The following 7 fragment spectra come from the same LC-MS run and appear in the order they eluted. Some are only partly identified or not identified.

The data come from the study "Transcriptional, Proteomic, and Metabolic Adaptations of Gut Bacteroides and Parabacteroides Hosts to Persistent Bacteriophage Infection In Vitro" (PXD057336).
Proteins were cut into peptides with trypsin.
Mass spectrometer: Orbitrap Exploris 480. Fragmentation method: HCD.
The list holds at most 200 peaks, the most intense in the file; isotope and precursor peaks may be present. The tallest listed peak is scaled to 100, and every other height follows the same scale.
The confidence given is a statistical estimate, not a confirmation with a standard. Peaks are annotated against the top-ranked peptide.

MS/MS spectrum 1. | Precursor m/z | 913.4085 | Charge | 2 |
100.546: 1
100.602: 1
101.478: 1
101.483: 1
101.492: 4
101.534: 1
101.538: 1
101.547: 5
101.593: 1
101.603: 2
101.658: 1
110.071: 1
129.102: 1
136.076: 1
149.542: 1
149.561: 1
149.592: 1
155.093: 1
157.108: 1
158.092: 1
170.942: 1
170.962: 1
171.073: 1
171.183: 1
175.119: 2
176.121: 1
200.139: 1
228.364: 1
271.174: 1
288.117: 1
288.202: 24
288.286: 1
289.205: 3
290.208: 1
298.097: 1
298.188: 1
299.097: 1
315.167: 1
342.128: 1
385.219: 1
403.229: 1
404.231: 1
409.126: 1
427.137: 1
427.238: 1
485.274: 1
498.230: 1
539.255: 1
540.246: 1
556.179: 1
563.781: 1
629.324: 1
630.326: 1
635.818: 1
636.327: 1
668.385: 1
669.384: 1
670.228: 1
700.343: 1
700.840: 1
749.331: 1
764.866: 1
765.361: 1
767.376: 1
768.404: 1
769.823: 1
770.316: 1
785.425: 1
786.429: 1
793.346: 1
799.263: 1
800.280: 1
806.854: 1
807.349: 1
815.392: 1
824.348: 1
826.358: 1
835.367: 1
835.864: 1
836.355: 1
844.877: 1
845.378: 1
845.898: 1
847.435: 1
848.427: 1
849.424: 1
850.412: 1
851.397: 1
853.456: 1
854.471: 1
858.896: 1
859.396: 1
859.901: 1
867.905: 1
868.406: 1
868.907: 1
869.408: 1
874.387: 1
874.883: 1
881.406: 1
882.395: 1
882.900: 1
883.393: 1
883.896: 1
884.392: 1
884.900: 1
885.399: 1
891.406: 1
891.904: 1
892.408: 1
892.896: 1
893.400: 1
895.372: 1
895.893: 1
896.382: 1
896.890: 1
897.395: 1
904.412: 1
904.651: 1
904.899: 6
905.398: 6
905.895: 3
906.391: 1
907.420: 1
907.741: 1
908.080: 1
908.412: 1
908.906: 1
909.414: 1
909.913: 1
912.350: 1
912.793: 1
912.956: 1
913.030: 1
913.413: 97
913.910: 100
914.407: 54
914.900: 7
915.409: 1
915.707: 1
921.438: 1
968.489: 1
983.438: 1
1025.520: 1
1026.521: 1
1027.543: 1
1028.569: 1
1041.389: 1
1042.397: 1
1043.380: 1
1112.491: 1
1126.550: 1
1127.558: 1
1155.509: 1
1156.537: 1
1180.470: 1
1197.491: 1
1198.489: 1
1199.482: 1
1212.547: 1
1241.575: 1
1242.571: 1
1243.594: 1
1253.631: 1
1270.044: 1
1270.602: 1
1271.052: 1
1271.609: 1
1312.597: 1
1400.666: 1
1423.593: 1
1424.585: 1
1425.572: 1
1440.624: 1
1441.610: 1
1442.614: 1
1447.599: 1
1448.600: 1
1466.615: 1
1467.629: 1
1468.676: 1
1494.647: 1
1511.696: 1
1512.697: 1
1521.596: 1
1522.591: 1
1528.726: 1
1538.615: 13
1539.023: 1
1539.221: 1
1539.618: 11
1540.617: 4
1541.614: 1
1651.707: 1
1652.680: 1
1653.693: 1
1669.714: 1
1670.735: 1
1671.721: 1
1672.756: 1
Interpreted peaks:
y1: 175.12
y2: 288.20
y3: 403.23
y5: 629.32
y6: 785.43
y8: 1027.54
y10++: 635.82
y11++: 700.34
y12: 1528.73
y12++: 764.87
y13++: 844.88
b2: 298.10
b3: 427.14
b4: 556.18
b5: 670.23
b6: 799.26
b8: 1041.39
b9: 1197.49
b11: 1423.59
b12: 1538.62
b12++: 769.82
b13: 1651.71
b13++: 826.36
y1-H2O: 157.11
y1-NH3: 158.09
y2-NH3: 271.17
y3-H2O: 385.22
y6-NH3: 768.40
y12-NH3: 1511.70
y13-NH3++: 836.36
b3-H2O: 409.13
b9-NH3: 1180.47
b12-NH3: 1521.60
precursor-H2O++: 904.41
precursor-NH3++: 904.90
precursor++: 913.41
internal PED: 342.13
internal RPED: 498.23
imm. H: 110.07
y1 isotope: 176.12
y2 isotope: 289.21
y2 2nd isotope: 290.21
b2 isotope: 299.10
y3 isotope: 404.23
y5 isotope: 630.33
y11++ isotope: 700.84
y12++ isotope: 765.36
y6 isotope: 786.43
y13++ isotope: 845.38
precursor-NH3++ isotope: 905.40
precursor-NH3++ 2nd isotope: 905.90
precursor-NH3++ 3rd isotope: 906.39
precursor++ isotope: 913.91
precursor++ 2nd isotope: 914.41
b8 isotope: 1042.40
b9 isotope: 1198.49
b11 isotope: 1424.59
y12-NH3 isotope: 1512.70
b12-NH3 isotope: 1522.59
b12 isotope: 1539.62
b12 2nd isotope: 1540.62
b12 3rd isotope: 1541.61
Best match: HC[Carbamidomethyl]EENEIERPEDLR, probability 0.99
Elemental formula: C73H116N24O29S; Monoisotopic mass: 1824.8061 Da; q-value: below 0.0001; Measured neutral mass: 1824.802 Da

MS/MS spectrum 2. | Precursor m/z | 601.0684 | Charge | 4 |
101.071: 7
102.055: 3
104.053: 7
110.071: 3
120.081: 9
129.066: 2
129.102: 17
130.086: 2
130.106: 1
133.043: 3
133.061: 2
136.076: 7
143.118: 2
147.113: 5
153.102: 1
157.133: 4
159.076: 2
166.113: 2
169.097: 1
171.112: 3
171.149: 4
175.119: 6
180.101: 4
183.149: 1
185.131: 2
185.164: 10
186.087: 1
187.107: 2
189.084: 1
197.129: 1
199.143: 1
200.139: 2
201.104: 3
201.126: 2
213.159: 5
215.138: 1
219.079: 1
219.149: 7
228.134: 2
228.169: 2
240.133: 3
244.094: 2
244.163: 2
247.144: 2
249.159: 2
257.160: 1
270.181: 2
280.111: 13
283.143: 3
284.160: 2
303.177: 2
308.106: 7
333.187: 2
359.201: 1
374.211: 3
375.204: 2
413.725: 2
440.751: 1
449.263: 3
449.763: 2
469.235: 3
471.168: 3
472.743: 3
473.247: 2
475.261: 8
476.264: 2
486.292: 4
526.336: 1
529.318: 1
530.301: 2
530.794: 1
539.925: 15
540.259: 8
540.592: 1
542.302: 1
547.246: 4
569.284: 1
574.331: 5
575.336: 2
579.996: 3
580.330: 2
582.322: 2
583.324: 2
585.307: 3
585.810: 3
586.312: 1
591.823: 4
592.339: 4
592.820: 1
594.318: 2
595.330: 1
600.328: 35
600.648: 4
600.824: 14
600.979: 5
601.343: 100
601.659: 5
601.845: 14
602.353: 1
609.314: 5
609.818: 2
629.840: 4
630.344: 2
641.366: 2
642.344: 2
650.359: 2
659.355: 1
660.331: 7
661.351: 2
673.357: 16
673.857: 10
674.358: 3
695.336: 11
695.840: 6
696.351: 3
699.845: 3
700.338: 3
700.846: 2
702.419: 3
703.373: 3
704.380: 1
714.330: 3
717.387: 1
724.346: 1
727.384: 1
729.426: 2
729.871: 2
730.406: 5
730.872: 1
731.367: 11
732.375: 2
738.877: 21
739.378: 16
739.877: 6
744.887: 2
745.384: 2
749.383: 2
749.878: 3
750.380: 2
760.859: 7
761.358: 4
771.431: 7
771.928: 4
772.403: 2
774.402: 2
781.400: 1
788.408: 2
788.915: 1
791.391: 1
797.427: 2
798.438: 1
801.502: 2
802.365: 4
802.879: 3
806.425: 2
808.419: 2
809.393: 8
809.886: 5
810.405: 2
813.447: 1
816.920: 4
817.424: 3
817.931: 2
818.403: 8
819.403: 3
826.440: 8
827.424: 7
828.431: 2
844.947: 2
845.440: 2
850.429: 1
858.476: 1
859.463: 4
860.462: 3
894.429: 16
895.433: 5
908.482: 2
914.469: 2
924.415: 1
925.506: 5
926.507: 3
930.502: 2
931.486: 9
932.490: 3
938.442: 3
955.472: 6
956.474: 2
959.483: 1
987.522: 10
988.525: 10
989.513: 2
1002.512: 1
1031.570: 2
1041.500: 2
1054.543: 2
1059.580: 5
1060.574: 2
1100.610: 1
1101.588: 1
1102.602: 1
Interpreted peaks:
y1: 175.12
y2: 303.18
y3: 374.21
y4: 475.26
y5: 574.33
y6: 703.37
y7: 818.40
y8: 931.49
y9: 1059.58
y10++: 594.32
y11++: 629.84
y12++: 673.36
y13++: 738.88
y14++: 788.41
y15++: 816.92
b2: 228.17
b5: 526.34
b6: 641.37
b8: 826.44
b8++: 413.73
b9: 925.51
b17++: 914.47
y13-H2O++: 729.87
b4-H2O++: 219.15
b9-NH3: 908.48
b14-NH3++: 727.38
imm. Q: 101.07
imm. E: 102.06
imm. M: 104.05
y4 isotope: 476.26
y5 isotope: 575.34
y11++ isotope: 630.34
y12++ isotope: 673.86
y12++ 2nd isotope: 674.36
y6 isotope: 704.38
y13++ isotope: 739.38
y13++ 2nd isotope: 739.88
y14++ isotope: 788.92
y15++ isotope: 817.42
y15++ 2nd isotope: 817.93
y7 isotope: 819.40
b9 isotope: 926.51
y8 isotope: 932.49
y9 isotope: 1060.57
Best match: VKNLADQGVMSAQKLDEVTAQR, probability 0.99
Elemental formula: C100H173N31O35S; Monoisotopic mass: 2400.2431 Da; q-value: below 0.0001; Measured neutral mass: 2400.244 Da
Probably co-isolated: VLGAEGVQIGTR (2+, m/z 600.34): b2 213.16, b3 270.18, y3 333.19, y8 859.46, y9 930.50, y10 987.52, y11 1100.61

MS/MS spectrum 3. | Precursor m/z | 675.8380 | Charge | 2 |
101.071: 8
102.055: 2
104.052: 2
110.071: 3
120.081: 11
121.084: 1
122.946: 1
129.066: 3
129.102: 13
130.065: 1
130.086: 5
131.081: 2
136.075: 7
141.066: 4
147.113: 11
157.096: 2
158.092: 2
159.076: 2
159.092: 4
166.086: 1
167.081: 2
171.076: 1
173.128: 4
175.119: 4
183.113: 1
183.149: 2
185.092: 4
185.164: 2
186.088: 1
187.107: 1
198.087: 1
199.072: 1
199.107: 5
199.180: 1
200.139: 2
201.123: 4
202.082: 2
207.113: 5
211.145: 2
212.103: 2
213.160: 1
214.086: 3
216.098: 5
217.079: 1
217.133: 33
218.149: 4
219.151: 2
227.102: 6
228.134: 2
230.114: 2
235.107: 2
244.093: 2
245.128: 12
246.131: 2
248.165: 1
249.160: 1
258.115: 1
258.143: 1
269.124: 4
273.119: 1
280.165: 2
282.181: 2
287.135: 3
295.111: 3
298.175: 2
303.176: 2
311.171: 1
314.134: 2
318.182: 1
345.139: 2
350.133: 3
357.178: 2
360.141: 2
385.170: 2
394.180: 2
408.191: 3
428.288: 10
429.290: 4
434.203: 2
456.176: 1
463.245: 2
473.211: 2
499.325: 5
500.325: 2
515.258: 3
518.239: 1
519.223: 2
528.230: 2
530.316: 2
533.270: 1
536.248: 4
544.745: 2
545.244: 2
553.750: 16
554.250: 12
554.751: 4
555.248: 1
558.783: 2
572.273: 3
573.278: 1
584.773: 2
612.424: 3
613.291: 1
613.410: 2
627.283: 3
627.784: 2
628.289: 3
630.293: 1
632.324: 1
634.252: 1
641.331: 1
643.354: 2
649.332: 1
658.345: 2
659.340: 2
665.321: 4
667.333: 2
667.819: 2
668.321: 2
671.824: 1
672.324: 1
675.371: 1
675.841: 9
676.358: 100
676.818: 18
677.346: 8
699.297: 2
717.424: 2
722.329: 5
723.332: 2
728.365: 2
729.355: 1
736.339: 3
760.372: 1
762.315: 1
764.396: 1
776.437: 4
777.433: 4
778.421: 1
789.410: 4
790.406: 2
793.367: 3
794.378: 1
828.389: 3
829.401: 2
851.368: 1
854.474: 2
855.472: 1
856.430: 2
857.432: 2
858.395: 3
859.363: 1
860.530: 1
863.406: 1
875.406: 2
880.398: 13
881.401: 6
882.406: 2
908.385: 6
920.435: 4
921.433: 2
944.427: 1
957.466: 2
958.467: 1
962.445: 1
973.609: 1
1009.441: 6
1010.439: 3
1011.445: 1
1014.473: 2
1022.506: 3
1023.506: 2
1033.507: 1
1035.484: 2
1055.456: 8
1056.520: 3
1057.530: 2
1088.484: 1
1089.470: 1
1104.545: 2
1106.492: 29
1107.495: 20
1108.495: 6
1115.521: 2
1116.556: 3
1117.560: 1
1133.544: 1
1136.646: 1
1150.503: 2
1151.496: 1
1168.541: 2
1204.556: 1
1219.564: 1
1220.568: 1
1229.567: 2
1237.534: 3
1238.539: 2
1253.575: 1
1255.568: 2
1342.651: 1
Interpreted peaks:
y1: 147.11
y6: 717.42
y7: 854.47
y9: 1116.56
y9++: 558.78
y10++: 632.32
b2: 235.11
b3: 350.13
b5: 634.25
b6: 762.32
b7: 875.41
b8: 962.45
b10: 1204.56
y1-H2O: 129.10
y1-NH3: 130.09
y2-H2O: 258.14
b7-NH3: 858.40
b8-H2O: 944.43
b8-NH3++: 473.21
a2: 207.11
precursor-NH3++: 667.33
precursor++: 675.84
imm. Q: 101.07
imm. E: 102.06
imm. H: 110.07
imm. F: 120.08
imm. F isotope: 121.08
y7 isotope: 855.47
y9 isotope: 1117.56
Best match: SFDFHQLSLEK, probability 0.90
Elemental formula: C62H91N15O19; Monoisotopic mass: 1349.6616 Da; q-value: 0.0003; Measured neutral mass: 1349.661 Da

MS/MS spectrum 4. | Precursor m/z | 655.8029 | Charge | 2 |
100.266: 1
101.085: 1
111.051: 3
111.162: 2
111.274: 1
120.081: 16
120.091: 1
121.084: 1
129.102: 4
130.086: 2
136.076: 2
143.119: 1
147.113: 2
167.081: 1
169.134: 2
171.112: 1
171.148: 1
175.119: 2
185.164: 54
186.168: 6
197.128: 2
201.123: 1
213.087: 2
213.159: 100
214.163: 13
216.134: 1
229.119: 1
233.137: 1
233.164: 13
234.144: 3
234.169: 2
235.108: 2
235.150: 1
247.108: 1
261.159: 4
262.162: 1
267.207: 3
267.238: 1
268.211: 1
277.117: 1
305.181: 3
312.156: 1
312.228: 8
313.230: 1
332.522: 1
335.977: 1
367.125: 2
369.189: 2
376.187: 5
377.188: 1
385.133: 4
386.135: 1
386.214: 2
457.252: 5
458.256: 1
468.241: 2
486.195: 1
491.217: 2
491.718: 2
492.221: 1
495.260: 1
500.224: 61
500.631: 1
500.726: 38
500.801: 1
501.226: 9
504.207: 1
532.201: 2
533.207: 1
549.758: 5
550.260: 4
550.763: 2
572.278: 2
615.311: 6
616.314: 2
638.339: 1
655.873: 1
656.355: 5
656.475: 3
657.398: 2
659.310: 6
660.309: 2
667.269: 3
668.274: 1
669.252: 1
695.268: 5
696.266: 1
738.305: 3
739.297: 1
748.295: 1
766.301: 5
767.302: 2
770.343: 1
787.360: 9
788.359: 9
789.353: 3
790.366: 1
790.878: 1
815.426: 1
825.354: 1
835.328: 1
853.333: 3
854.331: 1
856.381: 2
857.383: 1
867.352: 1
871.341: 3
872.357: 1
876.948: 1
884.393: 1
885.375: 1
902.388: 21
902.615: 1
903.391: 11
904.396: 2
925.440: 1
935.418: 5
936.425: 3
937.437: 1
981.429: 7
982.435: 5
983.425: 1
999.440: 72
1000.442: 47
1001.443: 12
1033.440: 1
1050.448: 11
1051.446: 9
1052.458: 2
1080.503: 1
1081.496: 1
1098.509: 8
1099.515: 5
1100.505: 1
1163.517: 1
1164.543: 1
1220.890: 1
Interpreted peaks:
y1: 175.12
y3: 386.21
y4: 457.25
y5: 572.28
y6: 659.31
y7: 788.36
y8: 935.42
y9: 1050.45
y10: 1163.52
b2: 261.16
b3: 376.19
y3-NH3: 369.19
y7-H2O: 770.34
a2: 233.16
imm. F: 120.08
imm. F isotope: 121.08
a2 isotope: 234.17
b2 isotope: 262.16
b3 isotope: 377.19
y4 isotope: 458.26
y6 isotope: 660.31
y8 isotope: 936.43
y9 isotope: 1051.45
y9 2nd isotope: 1052.46
Best match: FLDFESDAPNR, probability 0.99
Elemental formula: C58H83N15O20; Monoisotopic mass: 1309.5939 Da; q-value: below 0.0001; Measured neutral mass: 1309.591 Da

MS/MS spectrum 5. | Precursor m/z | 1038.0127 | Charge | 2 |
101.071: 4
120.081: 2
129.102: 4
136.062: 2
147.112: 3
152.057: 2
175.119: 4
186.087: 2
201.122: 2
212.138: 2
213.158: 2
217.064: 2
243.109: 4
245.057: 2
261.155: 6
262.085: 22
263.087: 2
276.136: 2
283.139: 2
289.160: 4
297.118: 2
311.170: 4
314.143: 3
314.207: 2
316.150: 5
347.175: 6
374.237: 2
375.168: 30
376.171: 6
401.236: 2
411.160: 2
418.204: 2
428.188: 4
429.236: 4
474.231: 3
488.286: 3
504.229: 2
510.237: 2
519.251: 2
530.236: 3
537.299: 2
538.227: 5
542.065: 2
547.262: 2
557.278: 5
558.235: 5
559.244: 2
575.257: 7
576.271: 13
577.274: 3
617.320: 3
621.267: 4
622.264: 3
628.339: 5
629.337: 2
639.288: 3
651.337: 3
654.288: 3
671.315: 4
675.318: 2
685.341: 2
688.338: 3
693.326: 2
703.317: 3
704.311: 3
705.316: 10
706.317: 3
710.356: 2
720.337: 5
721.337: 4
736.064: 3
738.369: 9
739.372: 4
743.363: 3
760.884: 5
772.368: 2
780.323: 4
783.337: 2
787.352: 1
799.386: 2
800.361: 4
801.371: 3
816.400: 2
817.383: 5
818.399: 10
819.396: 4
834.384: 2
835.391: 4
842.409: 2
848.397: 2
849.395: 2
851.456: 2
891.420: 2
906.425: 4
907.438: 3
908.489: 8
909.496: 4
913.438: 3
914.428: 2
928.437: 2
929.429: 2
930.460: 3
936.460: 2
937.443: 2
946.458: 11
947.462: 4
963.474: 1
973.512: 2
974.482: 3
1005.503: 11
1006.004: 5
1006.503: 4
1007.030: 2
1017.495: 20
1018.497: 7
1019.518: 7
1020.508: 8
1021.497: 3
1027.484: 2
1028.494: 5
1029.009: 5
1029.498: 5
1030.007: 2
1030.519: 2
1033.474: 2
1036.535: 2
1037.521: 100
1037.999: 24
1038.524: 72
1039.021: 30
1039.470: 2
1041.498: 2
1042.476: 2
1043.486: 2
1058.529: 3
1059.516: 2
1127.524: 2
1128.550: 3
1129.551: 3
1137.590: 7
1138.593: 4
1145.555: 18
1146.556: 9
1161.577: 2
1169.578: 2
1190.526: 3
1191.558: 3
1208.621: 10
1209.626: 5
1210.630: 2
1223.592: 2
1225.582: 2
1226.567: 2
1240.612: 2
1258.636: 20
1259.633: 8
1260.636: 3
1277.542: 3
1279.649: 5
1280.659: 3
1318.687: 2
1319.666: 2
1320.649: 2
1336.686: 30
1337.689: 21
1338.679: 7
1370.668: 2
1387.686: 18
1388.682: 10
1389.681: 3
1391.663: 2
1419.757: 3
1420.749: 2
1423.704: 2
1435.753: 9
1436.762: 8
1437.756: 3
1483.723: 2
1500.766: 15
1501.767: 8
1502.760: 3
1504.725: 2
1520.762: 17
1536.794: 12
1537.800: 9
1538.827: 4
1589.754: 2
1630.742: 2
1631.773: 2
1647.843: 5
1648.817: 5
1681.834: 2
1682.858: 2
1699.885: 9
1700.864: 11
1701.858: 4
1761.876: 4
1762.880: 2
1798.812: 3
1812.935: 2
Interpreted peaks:
y1: 175.12
y2: 289.16
y3: 418.20
y4: 519.25
y5: 576.27
y6: 705.32
y7: 818.40
y8: 946.46
y9: 1017.50
y10: 1145.56
y11: 1258.64
y12: 1387.69
y13: 1500.77
y14: 1647.84
y15: 1761.88
b2: 186.09
b3: 314.14
b4: 428.19
b5: 575.26
b6: 688.34
b7: 817.38
b8: 930.46
b9: 1058.53
b10: 1129.55
y8-H2O: 928.44
y12-H2O++: 685.34
y13-NH3: 1483.72
y16-H2O++: 936.46
b3-NH3: 297.12
b4-NH3: 411.16
b5-NH3: 558.24
b6-NH3: 671.32
b7-NH3: 800.36
b8-NH3: 913.44
b9-NH3: 1041.50
a5: 547.26
precursor-H2O++: 1029.01
precursor-NH3++: 1029.50
imm. Q: 101.07
imm. F: 120.08
b5-NH3 isotope: 559.24
y5 isotope: 577.27
y6 isotope: 706.32
b7-NH3 isotope: 801.37
y7 isotope: 819.40
y8 isotope: 947.46
y9 isotope: 1018.50
precursor-NH3++ isotope: 1030.01
y10 isotope: 1146.56
y11 isotope: 1259.63
y11 2nd isotope: 1260.64
y12 isotope: 1388.68
y12 2nd isotope: 1389.68
y13 isotope: 1501.77
y13 2nd isotope: 1502.76
y15 isotope: 1762.88
Best match: ANQNFLELQAQLEGTENR, probability 0.99
Elemental formula: C87H139N27O32; Monoisotopic mass: 2074.0079 Da; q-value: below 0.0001; Measured neutral mass: 2074.011 Da

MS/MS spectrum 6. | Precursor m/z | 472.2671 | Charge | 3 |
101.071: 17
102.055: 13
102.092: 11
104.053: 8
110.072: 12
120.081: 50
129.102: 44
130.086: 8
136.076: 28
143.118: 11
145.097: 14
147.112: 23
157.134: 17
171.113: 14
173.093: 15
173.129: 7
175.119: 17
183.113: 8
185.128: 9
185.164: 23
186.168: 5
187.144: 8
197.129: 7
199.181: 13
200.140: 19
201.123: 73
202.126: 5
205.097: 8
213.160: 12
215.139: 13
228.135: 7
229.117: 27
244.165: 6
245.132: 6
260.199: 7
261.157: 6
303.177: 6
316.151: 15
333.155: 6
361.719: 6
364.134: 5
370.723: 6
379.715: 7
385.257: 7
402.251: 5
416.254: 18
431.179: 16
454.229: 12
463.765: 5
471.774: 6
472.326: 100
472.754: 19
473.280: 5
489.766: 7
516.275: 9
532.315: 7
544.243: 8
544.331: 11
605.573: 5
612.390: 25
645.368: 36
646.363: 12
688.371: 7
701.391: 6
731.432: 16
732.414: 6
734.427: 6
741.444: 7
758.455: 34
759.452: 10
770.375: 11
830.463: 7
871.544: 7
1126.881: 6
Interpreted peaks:
y1: 175.12
y2: 303.18
y5: 645.37
y6: 758.46
y7: 871.54
b2: 229.12
b3: 316.15
b4: 431.18
y6-H2O++: 370.72
a2: 201.12
imm. Q: 101.07
a2 isotope: 202.13
y6 isotope: 759.45
Best match: DLSDIILTQLQR, probability 0.50 or DLSDILLTQLQR, probability 0.50
I/L variants: identical fragment masses.
Measured neutral mass: 1413.779 Da

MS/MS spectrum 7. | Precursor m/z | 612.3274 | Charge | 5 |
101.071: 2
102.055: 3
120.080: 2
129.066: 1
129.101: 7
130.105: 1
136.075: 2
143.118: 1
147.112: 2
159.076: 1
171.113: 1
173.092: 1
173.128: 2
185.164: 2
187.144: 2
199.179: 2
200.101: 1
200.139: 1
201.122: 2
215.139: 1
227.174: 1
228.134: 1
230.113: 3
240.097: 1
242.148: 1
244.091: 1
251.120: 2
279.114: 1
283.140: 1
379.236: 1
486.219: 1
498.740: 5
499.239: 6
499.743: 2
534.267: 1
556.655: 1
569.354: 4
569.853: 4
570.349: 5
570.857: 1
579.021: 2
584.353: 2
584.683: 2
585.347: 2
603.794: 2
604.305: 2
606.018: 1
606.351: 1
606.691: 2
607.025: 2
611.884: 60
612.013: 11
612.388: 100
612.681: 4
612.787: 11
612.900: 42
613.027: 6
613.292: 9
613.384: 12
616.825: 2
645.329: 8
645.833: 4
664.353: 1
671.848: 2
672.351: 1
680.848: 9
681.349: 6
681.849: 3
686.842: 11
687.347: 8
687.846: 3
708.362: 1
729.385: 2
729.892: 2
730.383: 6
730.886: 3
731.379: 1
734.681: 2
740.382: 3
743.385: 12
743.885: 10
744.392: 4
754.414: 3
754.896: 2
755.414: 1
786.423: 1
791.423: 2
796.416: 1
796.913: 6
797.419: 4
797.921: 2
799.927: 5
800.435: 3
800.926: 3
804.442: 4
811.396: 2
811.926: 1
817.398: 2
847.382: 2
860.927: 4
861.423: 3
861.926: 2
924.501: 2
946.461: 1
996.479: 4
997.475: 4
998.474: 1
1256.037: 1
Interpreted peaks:
y1: 147.11
y7: 804.44
y11++: 616.83
y12++: 645.33
y13++: 680.85
y14++: 730.38
b13++: 686.84
b14++: 743.39
b15++: 799.93
y1-H2O: 129.10
y13-H2O++: 671.85
internal VAG: 228.13
internal GGE: 244.09
internal PTTGE: 486.22
imm. E: 102.06
y1-H2O isotope: 130.11
y12++ isotope: 645.83
y13-H2O++ isotope: 672.35
y13++ isotope: 681.35
y13++ 2nd isotope: 681.85
b13++ isotope: 687.35
b13++ 2nd isotope: 687.85
y14++ isotope: 730.89
b14++ isotope: 743.89
b14++ 2nd isotope: 744.39
b15++ isotope: 800.44
Best match: VSVHDIVHPTTGELLVAGGEEITEEVAKK, probability 0.90
Elemental formula: C134H221N35O46; Monoisotopic mass: 3056.6030 Da; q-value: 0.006; Measured neutral mass: 3056.601 Da